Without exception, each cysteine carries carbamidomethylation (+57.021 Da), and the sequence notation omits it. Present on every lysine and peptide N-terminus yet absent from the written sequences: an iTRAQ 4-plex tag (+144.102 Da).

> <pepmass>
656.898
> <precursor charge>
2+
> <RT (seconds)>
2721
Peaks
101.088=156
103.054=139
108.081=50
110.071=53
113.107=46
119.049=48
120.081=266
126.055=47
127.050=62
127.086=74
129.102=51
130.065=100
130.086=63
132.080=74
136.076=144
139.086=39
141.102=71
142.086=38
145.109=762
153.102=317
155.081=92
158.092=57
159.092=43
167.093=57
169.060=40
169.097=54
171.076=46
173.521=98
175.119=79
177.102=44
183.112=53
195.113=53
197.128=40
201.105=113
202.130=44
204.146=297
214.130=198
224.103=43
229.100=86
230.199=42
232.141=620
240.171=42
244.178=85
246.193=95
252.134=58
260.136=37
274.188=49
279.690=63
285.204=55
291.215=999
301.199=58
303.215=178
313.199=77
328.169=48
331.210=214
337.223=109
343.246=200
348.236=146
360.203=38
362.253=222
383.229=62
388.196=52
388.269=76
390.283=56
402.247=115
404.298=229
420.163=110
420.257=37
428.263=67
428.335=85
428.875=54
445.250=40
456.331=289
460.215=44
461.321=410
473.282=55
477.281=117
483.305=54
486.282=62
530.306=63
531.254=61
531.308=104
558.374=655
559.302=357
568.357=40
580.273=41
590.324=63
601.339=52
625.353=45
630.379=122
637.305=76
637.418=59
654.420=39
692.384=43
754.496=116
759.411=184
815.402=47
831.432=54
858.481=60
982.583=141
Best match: SVPMVPPGIK
Confidence: 0.99
PTMs: only the fixed ones
Calculated monoisotopic mass: 1311.7828 Da
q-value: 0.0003
Protein match: Lumican (LUM, P51884)
Location: 60-69
Fragment annotation: 291.215 (y1); 404.298 (y2); 461.321 (y3); 558.374 (y4); 754.496 (y6); 982.583 (y8); 232.141 (b1); 331.210 (b2); 428.263 (b3); 559.302 (b4); 274.188 (y1-NH3); 313.199 (b2-H2O); 204.146 (a1); 303.215 (a2); 531.308 (a4); 252.134 (PPG internal); 328.169 (VPM internal); 145.109 (cleaved tag)

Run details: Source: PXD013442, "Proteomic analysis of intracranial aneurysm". Sample organism: Homo sapiens. The study examines the proteomic basis of intracranial aneurysm formation, rupture and subsequent cerebral vasospasm. Pooled brain vessel tissue and serum from three patient subgroups with intracranial aneurysm and a control group without cerebrovascular disorder were compared by iTRAQ labelling, with each run holding all four groups. The digesting enzyme was trypsin. MS2 spectra: HCD, acquired on LTQ Orbitrap.